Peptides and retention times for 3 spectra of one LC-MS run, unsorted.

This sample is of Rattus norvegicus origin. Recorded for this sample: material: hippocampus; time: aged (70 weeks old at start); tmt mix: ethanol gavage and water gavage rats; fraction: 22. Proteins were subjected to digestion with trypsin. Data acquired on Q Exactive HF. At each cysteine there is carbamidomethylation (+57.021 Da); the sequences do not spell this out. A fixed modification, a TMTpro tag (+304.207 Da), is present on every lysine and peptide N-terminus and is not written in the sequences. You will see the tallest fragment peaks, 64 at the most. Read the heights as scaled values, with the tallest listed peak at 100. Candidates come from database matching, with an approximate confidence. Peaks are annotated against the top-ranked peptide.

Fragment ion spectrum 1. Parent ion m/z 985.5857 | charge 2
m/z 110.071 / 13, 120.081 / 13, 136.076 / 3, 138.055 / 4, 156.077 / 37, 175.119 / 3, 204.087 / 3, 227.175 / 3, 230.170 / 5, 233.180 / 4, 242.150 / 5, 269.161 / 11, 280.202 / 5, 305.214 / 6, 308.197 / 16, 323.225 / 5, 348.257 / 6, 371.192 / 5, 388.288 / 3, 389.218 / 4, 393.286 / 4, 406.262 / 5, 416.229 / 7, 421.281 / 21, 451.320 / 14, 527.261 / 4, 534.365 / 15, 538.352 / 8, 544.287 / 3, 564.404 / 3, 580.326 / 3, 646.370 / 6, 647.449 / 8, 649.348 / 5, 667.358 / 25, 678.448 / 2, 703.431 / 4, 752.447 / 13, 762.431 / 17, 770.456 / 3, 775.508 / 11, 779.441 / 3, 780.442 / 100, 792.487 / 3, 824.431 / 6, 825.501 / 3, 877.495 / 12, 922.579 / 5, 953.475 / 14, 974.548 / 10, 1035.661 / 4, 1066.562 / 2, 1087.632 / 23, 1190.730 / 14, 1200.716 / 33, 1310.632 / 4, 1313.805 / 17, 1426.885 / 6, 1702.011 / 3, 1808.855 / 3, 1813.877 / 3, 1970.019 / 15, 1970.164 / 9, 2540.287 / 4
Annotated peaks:
  110.071 imm(H)
  120.081 imm(F)
  156.077 y1+
  227.175 II internal
  242.150 LQ internal
  269.161 y2+
  305.214 intact tag
  308.197 IPP internal
  389.218 LQF internal
  406.262 b1+
  416.229 y3+
  421.281 IPPI internal
  527.261 y4-NH3+
  534.365 PPIIL internal
  544.287 y4+
  580.326 b3+
  647.449 PPIILL internal
  649.348 b4-H2O+
  667.358 b4+
  752.447 a5+
  762.431 b5-H2O+
  770.456 y6+
  780.442 b5+
  877.495 b6+
  974.548 b7+
  1087.632 b8+
  1190.730 y10+
  1200.716 b9+
  1313.805 b10+
  1426.885 b11+
  1702.011 b13+
  1970.164 p+
Proposed sequence: TSSSIPPIILLQFLH (near certain, 99%)
Eluted at 104.8 min

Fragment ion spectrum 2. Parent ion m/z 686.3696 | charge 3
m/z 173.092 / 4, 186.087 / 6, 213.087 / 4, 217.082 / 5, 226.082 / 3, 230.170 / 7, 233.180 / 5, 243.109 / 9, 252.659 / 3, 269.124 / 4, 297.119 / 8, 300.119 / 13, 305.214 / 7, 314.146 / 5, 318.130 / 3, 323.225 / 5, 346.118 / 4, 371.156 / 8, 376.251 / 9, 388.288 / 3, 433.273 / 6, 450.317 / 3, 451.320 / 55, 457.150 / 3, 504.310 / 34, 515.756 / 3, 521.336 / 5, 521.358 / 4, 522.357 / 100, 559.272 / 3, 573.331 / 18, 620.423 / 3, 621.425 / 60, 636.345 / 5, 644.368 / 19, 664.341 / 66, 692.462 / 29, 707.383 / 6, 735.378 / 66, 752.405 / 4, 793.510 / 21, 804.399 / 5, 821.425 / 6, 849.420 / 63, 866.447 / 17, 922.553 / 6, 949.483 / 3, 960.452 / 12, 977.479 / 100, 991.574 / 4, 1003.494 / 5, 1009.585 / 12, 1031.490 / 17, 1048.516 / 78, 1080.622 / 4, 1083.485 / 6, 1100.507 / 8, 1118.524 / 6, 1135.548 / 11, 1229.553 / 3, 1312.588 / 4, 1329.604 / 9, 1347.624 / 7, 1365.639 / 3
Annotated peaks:
  173.092 TA internal
  186.087 AN internal
  217.082 SE internal
  243.109 NQ internal
  300.119 SET-H2O internal
  305.214 intact tag
  314.146 ANQ internal
  318.130 SET internal
  346.118 CAN internal
  376.251 b1+
  433.273 b2+
  451.320 y1+
  504.310 b3+
  522.357 y2+
  621.425 y3+
  636.345 a4+
  664.341 b4+
  692.462 y4+
  707.383 a5+
  735.378 b5+
  793.510 y5+
  804.399 y13-NH3++
  821.425 a6+
  849.420 b6+
  922.553 y6+
  949.483 a7+
  960.452 b7-NH3+
  977.479 b7+
  991.574 y7-H2O+
  1009.585 y7+
  1031.490 b8-NH3+
  1048.516 b8+
  1080.622 y8+
  1118.524 b9-NH3+
  1135.548 b9+
  1347.624 b11-H2O+
  1365.639 b11+
Proposed sequence: AGACANQASETAVAK (near certain, 99%)
Eluted at 37.9 min

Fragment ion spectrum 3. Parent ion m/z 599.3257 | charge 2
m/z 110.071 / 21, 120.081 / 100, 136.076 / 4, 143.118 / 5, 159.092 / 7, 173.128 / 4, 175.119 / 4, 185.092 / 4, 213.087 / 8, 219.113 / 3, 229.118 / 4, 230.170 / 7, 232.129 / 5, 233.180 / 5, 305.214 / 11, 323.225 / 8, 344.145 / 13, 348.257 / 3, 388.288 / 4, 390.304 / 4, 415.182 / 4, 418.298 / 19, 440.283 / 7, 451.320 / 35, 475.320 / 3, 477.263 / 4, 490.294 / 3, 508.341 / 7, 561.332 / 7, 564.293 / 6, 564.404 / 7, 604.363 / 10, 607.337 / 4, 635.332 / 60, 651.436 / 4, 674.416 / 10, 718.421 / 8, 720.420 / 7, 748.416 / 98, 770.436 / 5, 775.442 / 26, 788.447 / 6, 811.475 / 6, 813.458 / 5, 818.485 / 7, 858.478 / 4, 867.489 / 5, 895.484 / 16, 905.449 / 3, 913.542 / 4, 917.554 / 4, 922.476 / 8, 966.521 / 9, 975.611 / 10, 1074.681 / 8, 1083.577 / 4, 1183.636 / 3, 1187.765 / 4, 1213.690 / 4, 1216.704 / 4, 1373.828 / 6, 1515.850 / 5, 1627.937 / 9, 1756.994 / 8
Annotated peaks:
  120.081 imm(F)
  219.113 FA internal
  232.129 y2+
  305.214 intact tag
  477.263 b2+
  564.293 b3+
  607.337 a4+
  635.332 b4+
  720.420 a5+
  748.416 b5+
  867.489 a6+
  895.484 b6+
  966.521 b7+
Proposed sequence: GDSALFAVN (near certain, 98%)
Eluted at 76.9 min